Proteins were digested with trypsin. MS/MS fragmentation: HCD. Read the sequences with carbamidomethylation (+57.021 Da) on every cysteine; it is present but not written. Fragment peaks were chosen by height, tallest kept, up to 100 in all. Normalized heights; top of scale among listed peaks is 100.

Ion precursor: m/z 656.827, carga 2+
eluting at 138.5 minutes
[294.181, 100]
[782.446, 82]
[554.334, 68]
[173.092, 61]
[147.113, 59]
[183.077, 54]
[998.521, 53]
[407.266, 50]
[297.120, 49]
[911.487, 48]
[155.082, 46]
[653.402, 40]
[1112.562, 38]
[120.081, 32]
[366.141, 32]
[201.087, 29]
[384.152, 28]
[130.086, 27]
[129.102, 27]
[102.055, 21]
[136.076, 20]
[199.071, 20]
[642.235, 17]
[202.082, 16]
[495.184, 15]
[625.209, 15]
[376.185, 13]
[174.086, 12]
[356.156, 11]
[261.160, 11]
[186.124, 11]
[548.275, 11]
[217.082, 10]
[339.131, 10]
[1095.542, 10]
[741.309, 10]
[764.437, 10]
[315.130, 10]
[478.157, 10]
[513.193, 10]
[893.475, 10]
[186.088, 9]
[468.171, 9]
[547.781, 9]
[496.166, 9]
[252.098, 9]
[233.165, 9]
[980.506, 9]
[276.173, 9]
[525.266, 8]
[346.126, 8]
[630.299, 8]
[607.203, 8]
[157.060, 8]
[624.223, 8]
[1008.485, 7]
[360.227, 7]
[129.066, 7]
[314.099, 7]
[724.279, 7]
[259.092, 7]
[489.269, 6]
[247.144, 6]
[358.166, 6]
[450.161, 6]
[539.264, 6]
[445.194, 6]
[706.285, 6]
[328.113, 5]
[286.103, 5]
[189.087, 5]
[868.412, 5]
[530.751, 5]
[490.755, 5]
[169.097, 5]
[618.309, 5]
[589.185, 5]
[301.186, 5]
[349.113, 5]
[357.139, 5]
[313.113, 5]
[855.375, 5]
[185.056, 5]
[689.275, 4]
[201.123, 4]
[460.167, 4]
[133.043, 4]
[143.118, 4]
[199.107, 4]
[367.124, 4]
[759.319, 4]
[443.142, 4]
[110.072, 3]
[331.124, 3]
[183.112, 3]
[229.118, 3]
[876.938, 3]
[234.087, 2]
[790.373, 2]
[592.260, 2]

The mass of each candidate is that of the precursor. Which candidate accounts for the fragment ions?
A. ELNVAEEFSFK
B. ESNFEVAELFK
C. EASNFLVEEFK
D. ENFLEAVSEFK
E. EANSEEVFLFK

EANSEEVFLFK, option E. The counts of b and y ions that match are 2 for A, 5 for B, 5 for C, 2 for D and 12 for E.

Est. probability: 99%
Marked peaks: a(1) (102.055), imm(F) (120.081), y(1)-H2O (129.102), y(1)-NH3 (130.086), y(1) (147.113), a(2) (173.092), internal NS-CO (174.086), b(2)-H2O (183.077), internal AN (186.088), internal SE-CO (189.087), internal SE-H2O (199.071), b(2) (201.087), internal EV-CO (201.123), internal NS (202.082), internal SE (217.082), internal EV (229.118), internal FL-CO (233.165), internal VF (247.144), internal EE (259.092), internal FL (261.160), y(2)-H2O (276.173), y(2) (294.181), b(3)-H2O (297.120), internal NSE-H2O (313.113), b(3) (315.130), internal SEE-H2O (328.113), internal NSE (331.124), internal SEE (346.126), internal VFL (360.227), internal EVF (376.185), b(4)-H2O (384.152), y(3) (407.266), internal SEEV (445.194), internal NSEE (460.167), internal EVFL (489.269), y(8)-H2O²⁺ (490.755), b(5)-H2O (513.193), y(9)-H2O²⁺ (547.781), y(9)-NH3²⁺ (548.275), y(4) (554.334), b(6)-H2O (642.235), y(5) (653.402), b(7)-H2O (741.309), b(7) (759.319), y(6)-H2O (764.437), y(6) (782.446), y(7)-H2O (893.475), y(7) (911.487), y(8)-H2O (980.506), y(8) (998.521), y(9)-NH3 (1095.542), y(9) (1112.562)